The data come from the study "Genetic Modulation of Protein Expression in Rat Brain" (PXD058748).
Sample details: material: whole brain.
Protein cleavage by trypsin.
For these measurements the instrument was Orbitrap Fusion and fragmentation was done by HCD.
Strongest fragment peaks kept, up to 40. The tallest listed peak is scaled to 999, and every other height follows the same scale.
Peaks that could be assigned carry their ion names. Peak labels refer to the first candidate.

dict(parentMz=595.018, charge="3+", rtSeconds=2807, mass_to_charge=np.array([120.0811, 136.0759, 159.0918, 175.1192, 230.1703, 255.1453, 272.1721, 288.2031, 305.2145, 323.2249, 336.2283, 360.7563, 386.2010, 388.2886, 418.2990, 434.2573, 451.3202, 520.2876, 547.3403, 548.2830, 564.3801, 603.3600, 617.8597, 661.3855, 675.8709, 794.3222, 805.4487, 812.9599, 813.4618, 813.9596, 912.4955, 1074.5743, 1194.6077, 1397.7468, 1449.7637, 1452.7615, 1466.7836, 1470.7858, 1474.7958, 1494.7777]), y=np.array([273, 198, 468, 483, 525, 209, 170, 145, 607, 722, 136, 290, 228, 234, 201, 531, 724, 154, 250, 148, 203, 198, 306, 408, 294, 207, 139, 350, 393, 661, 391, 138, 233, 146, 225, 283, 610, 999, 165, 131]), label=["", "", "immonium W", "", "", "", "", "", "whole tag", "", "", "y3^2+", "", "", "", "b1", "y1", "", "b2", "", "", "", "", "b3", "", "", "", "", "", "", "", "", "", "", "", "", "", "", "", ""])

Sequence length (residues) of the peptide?
The peptide has 9 residues.

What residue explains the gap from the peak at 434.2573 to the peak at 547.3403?
The separation is 113.0830, consistent with leucine or isoleucine (L/I) at residue mass 113.0841.

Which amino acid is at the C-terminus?
Lysine, symbol K.

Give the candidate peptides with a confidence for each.
1. (tmtpro)-ELNWSELRK(tmtpro): confident, 98%

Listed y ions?
y1 and y3.